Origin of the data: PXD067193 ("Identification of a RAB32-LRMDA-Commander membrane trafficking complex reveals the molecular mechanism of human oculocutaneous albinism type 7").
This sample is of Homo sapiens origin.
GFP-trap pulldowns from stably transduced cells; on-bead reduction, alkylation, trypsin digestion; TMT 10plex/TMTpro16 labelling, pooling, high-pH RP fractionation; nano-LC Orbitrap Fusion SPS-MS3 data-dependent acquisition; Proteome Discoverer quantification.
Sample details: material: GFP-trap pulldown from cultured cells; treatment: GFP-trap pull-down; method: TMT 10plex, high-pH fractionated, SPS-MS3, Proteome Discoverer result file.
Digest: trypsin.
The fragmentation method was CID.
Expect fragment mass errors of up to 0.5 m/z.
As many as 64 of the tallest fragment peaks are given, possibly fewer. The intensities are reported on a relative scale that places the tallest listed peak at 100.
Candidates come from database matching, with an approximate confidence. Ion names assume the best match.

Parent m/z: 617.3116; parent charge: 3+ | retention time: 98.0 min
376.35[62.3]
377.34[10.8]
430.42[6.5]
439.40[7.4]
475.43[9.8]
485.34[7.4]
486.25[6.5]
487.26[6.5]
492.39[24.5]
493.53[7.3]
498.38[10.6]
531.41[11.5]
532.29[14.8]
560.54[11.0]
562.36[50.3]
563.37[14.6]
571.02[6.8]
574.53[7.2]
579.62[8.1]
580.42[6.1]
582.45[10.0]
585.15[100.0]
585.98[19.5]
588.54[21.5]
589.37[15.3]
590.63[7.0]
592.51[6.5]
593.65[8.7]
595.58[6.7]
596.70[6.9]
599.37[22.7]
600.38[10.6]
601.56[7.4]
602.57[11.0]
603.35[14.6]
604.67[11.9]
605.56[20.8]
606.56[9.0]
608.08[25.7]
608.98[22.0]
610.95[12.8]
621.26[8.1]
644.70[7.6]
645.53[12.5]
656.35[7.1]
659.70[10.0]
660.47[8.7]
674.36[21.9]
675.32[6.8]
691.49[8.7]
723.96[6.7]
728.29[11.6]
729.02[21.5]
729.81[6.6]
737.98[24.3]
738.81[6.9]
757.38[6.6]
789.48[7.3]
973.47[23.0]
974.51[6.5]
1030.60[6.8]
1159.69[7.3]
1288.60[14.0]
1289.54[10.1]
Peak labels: y1 376.35, y1 13C 377.34, y5^2+ 439.40, b10^2+ 487.26, y7^2+ 531.41, b5 532.29, y2 562.36, y2 13C 563.37, b6 603.35, b7-H2O 656.35, b7 674.36, b7 13C 675.32, y3 691.49, b14-H2O^2+ 729.02, b14^2+ 737.98, b8 789.48, b10 973.47, b10 13C 974.51, b11 1030.60, b13 1288.60, b13 13C 1289.54
Ranked matches:
1. MATEVAADALGEEWK(+229.16), 0.99
Chemical formula: C78[13C]4H129N18[15N]O27S; Monoisotopic mass: 1848.9131 Da; Intensity explained: 38%; Backbone bonds with an ion: 9 of 14; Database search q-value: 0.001; Neutral mass: 1848.913 Da; Order taken from the database: M1-V5, A9-L10